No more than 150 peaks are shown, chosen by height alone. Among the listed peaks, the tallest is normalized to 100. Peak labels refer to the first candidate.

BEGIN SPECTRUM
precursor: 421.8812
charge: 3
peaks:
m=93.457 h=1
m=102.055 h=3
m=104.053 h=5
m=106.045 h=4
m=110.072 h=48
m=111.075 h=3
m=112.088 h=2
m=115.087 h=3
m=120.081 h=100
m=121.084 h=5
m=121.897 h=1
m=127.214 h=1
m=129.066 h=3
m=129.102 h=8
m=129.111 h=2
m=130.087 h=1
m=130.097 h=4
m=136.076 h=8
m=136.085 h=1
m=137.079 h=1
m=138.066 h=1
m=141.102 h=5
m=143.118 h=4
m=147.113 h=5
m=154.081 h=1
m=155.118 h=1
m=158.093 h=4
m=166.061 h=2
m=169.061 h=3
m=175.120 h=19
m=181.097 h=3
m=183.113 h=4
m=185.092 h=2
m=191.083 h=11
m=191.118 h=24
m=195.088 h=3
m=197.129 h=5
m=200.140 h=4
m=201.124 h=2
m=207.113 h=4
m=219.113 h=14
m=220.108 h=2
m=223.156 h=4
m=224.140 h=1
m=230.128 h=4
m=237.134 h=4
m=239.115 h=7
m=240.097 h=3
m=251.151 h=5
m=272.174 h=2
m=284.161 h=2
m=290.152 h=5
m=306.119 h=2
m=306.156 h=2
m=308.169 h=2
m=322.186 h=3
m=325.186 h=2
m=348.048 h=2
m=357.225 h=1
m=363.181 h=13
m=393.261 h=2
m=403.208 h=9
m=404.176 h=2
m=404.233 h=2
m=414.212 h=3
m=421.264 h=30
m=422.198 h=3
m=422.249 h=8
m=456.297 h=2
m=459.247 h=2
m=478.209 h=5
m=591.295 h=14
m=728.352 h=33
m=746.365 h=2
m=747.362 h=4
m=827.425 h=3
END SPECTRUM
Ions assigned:
m/z 104.053: immonium M
m/z 110.072: immonium H
m/z 111.075: immonium H isotope
m/z 112.088: immonium R-17
m/z 120.081: immonium F
m/z 121.084: immonium F isotope
m/z 158.093: y1-17
m/z 175.120: y1
m/z 191.118: a2
m/z 219.113: b2
m/z 223.156: internal HI-28
m/z 237.134: internal VH
m/z 251.151: internal HI
m/z 290.152: internal AFA
m/z 306.156: y2
m/z 308.169: internal AVH
m/z 363.181: y3
m/z 414.212: y7(2+)
m/z 478.209: y4
m/z 591.295: y5
m/z 728.352: y6
m/z 827.425: y7
Potential peptides:
1. FAFAVHIDGMR (confidence 99%)
Modifications: none; Precursor mass error: -1.0 ppm; Intensity explained: 61%; Bonds covered: 8 of 10; Precursor neutral mass: 1262.622 Da; Order not fixed by the main ion series: F1-A2, F3-A4

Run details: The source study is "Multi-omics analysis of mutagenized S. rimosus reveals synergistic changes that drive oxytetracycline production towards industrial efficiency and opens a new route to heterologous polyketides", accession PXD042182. The specimen is from Streptomyces rimosus subsp. rimosus. Enzymatic digestion was performed using trypsin. The experiment used Q Exactive HF as its mass spectrometer. The software merged each recognised isotope cluster into one peak at charge 1.